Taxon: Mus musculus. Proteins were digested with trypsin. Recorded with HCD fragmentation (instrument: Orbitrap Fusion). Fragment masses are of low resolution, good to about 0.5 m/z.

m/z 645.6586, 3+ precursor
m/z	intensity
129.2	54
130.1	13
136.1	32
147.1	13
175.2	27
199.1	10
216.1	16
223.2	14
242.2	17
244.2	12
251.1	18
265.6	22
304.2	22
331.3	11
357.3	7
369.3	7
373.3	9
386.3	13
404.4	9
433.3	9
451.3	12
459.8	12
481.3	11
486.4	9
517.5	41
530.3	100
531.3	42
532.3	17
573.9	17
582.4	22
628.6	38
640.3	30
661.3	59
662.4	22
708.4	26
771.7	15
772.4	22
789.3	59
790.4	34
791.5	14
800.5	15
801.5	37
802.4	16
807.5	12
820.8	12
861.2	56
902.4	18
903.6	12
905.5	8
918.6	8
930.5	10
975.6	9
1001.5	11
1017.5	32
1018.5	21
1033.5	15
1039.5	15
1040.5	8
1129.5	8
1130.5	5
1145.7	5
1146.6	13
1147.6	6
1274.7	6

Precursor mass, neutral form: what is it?
1933.954 Da; that is (m/z − 1.00728) times 3.

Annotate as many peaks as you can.
y1 at 175.2, y2 at 304.2, y3 at 433.3, y4 at 530.3, y4^2+ at 265.6, y5 at 661.3, y5^2+ at 331.3, y6 at 789.3, y7 at 902.4, y8 at 1017.5, y9 at 1145.7, b2 at 242.2, b7 at 918.6, b7^2+ at 459.8, b8 at 1033.5, b8^2+ at 517.5, b9 at 1146.6, b9^2+ at 573.9, b10 at 1274.7, b4-H2O at 481.3, b13-H2O^2+ at 807.5, y6-NH3 or b6-H2O at 772.4, Y immonium at 136.1, y4 13C at 531.3, y5 13C at 662.4, y7 13C at 903.6, y8 13C at 1018.5, b9 13C at 1147.6

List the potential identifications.
#1 KLKEQYQDLQMPEER, secure

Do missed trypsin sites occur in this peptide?
The enzyme failed to cut after K1 and K3, giving a count of 2.

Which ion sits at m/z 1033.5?
Ion b8 is the peak at m/z 1033.5: the first 8 residues (KLKEQYQD), charge 1+.

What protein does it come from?
Plakophilin-2 (Pkp2, Q9CQ73), residues 568 to 582.

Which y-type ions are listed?
y1, y2, y3, y4, y5, y6, y7, y8 and y9.